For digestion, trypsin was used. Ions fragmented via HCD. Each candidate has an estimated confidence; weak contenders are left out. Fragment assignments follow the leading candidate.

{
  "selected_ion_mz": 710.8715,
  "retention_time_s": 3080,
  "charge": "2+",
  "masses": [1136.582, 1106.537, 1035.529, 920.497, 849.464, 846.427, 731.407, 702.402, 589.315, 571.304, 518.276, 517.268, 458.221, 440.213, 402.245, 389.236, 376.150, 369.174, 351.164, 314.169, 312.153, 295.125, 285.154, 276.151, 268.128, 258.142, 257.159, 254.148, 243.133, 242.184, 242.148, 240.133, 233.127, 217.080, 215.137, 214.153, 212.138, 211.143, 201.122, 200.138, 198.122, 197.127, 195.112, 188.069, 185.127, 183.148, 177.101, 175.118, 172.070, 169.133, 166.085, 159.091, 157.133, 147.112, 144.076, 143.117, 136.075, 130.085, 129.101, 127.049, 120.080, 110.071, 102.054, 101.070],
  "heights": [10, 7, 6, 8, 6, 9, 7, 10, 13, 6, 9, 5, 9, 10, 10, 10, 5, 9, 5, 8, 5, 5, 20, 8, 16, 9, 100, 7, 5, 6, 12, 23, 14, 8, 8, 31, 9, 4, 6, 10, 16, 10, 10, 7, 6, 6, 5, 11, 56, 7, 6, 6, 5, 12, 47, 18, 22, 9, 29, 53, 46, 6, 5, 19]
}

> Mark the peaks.
y1: 147.112
y2: 276.151
y3: 389.236
y4: 518.276
y5: 589.315
y6: 702.402
y7: 849.464
y8: 920.497
y9: 1035.529
y10: 1136.582
b1: 172.070
b2: 285.154
y1-18: 129.101
y1-17: 130.085
y2-18: 258.142
y5-18: 571.304
b2-17: 268.128
b3-17: 369.174
a1: 144.076
a2: 257.159
int LA-28: 157.133
int LA: 185.127
int LT-18: 197.127
int LT: 215.137
int TD: 217.080
int EI: 243.133
int LAE: 314.169
immonium E: 102.054
immonium F: 120.080

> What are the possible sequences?
[Carbamidomethyl]-NLTDAFLAEIEK
Estimated confidence: 0.85

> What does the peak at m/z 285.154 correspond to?
m/z: 285.154 | Ion: b2 | Description: the first 2 residues (NL), charge 1+

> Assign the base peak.
Identity of m/z 257.159: a2 - the first 2 residues (NL), charge 1+, minus CO.

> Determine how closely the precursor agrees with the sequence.
Theory gives m/z 710.8696; the error is then +2.7 ppm.

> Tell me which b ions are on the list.
b1 and b2.